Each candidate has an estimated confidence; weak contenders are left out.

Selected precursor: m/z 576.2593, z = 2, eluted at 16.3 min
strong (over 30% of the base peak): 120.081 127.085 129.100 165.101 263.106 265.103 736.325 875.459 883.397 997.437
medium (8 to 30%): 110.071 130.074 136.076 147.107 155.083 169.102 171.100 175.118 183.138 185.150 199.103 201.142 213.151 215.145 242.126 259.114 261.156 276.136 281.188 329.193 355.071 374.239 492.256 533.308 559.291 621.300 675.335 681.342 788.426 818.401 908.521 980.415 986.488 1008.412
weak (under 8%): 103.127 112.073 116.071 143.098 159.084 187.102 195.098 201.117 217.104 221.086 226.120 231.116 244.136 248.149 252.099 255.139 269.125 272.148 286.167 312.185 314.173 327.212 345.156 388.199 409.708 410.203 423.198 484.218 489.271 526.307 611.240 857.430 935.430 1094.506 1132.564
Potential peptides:
* GPNFDEYGPR - 99%
Modified residues: none | Matched intensity: 30% | Cleavages seen: 7 of 9 | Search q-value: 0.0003 | Residues whose order the peaks leave open: G1-P2, G8-P9
What each peak is:
* 120.08 = F immonium
* 883.40 = y7
* 997.44 = y8
* 736.33 = y6
* 127.09 = a2
* 621.30 = y5
* 492.26 = y4
* 136.08 = Y immonium
* 155.08 = b2
* 980.42 = y8-NH3
* 175.12 = y1
* 329.19 = y3
* 252.10 = b3-NH3
* 269.13 = b3

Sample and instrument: For digestion, trypsin was used.